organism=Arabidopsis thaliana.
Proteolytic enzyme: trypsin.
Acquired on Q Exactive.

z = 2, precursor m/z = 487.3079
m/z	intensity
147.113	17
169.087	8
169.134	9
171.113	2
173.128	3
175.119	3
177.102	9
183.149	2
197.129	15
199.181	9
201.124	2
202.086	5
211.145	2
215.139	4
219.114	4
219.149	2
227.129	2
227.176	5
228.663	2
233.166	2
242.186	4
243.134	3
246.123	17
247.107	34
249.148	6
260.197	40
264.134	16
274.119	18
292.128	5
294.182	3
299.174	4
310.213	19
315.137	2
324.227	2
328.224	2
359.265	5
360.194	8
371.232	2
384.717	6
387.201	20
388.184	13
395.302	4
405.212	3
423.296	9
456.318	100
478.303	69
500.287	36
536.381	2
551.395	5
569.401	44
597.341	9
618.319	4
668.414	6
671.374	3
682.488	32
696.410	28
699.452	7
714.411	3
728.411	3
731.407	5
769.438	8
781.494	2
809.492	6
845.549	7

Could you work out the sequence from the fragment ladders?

The neutral mass calculated from the precursor m/z 487.3079 and charge 2+ is 972.601 Da.

y ions: C-terminus first, starting mass water plus a proton (19.018):
y1 147.113: +128.095 = K
y2 260.197: +113.084 = L/I
y3 359.265: +99.068 = V
y4 456.318: +97.053 = P
y5 569.401: +113.083 = L/I
y6 682.488: +113.087 = L/I
y7 845.549: +163.061 = Y
From the final y ion to the full peptide (MH+): 128.06 = Q

Stepping through the b ions from the N-terminus, beginning from a proton (1.007):
b2 292.128: +291.121 = a gap (could be Q + Y, in either order)
b3 405.212: +113.084 = L/I
b? 714.411: +309.199 = a stretch that the mass alone does not identify
MH+ minus water minus the last b ion: 241.19 = a gap (could be K + L/I, in either order)

Match: QYILPVLK, calculated mass 972.601 Da. Caveat: nothing in these steps tells L from I.

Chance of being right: 0.99
Peak annotations:
456.318  y4
478.303  prec-H2O++
569.401  y5
260.197  y2
500.287  b4-H2O
682.488  y6
696.410  b6-H2O
387.201  b3-H2O
310.213  internal LPV
274.119  b2-H2O
147.113  y1
264.134  a2
197.129  internal PV
388.184  b3-NH3
423.296  internal ILPV
169.134  internal PV-CO
597.341  b5-H2O
199.181  internal IL-CO
845.549  y7
809.492  b7-H2O
227.176  internal IL
292.128  b2
359.265  y3
242.186  y2-H2O
714.411  b6
405.212  b3
211.145  internal LP
228.663  y4++
183.149  internal LP-CO
324.227  internal ILP